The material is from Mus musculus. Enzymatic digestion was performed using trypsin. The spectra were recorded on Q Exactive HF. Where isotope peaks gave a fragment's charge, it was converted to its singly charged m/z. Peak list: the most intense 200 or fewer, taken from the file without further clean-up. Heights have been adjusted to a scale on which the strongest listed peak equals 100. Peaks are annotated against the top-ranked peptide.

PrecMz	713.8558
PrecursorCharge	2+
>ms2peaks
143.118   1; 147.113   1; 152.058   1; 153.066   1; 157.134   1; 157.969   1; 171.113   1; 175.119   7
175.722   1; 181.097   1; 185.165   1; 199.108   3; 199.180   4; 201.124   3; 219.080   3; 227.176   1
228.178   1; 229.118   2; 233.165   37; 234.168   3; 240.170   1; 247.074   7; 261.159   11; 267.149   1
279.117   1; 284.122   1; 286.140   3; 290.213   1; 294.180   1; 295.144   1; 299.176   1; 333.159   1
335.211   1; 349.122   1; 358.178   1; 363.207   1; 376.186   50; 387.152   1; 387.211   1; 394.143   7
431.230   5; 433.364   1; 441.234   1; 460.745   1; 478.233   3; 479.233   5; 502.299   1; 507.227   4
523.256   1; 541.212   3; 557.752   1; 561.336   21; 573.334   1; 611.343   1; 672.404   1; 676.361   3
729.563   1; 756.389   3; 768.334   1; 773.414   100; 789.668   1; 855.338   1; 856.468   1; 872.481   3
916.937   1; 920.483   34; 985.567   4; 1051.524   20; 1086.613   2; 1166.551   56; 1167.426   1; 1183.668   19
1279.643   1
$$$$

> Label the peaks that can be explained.
y1 = 175.119; SL internal = 201.124; DM-CO internal = 219.080; ID internal = 229.118; a2 = 233.165; a2 isotope = 234.168; DM internal = 247.074; b2 = 261.159; MF internal = 279.117; b3-H2O = 358.178; b3 = 376.186; PDSS internal = 387.152; y7++ = 387.211; DMF internal = 394.143; y8++ = 460.745; a4 = 479.233; b4 = 507.227; y5 = 561.336; y6 = 676.361; y7-NH3 = 756.389; y7 = 773.414; y8 = 920.483; y9 = 1051.524; y10 = 1166.551; y11 = 1279.643

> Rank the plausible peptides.
FIDMFPDSSLVR, probability 0.99

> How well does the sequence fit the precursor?
Since the calculated m/z is 713.8554, the error works out to +0.6 ppm.